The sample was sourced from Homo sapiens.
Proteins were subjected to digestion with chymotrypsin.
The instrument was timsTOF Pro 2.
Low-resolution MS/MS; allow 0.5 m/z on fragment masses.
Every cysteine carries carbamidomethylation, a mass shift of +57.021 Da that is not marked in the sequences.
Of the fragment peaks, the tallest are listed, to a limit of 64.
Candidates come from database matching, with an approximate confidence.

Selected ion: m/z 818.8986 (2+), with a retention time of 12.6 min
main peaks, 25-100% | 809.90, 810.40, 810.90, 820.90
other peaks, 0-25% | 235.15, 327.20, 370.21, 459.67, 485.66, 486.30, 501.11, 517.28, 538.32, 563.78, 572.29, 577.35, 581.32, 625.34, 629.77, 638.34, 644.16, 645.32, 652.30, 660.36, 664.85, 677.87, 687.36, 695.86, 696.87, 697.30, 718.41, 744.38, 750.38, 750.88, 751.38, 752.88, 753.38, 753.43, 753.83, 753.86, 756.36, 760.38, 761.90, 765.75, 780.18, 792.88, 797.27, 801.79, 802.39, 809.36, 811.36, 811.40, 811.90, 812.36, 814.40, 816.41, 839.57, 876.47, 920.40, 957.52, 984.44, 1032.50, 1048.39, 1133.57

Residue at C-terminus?
That is asparagine (N).

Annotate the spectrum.
1032.50 y10
750.38 y14++
235.15 b2
718.41 b6
876.47 b8
1133.57 b10
695.86 b13++
752.88 b14++
486.30 y5-H2O
802.39 b7-NH3
577.35 a5
809.90 parent-H2O++

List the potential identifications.
HPEQLITGKEDAANN (firm)